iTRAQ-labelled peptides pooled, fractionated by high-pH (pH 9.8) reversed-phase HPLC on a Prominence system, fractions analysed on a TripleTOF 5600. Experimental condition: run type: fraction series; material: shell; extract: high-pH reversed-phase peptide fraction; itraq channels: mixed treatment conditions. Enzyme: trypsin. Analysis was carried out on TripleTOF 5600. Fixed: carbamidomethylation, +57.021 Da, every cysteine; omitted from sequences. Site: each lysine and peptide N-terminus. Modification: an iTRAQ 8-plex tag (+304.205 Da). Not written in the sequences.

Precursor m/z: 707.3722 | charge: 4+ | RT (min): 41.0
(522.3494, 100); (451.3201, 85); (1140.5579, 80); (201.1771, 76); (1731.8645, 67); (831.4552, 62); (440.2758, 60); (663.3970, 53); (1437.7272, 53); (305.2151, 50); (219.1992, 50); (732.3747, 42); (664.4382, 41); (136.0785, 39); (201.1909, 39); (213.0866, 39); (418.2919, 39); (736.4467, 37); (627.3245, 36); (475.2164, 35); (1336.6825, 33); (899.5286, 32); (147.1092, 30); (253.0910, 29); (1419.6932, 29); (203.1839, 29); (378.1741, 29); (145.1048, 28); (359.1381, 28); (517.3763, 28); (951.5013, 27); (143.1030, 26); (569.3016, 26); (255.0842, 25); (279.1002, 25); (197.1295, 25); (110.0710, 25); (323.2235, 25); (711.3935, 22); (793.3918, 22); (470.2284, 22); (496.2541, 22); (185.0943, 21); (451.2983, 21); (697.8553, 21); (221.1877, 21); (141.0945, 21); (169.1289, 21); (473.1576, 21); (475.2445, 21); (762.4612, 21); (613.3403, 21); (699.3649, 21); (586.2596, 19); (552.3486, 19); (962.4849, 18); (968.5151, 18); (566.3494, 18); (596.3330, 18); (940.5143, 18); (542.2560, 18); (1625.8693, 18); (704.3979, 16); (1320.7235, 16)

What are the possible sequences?
YTYVHN[+0.9840]GLTTFEPVYDVAK
Conf.: 0.95

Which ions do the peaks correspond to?
- 451.3201: y1+
- 522.3494: y2+
- 736.4467: y4+
- 899.5286: y5+
- 732.3747: b3+
- 831.4552: b4+
- 968.5151: b5+
- 1140.5579: b7+
- 627.3245: b8++
- 1731.8645: b12+
- 1336.6825: b9-H2O+
- 1437.7272: b10-H2O+
- 793.3918: b11-NH3++
- 440.2758: a1+
- 704.3979: a3+
- 940.5143: a5+
- 475.2164: internal-TFEP
- 110.0710: imm(H)
- 136.0785: imm(Y)

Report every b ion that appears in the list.
b3, b4, b5, b7, b8 and b12.

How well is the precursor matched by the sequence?
Using the theoretical m/z of 707.3757, one obtains an error of -5.0 ppm.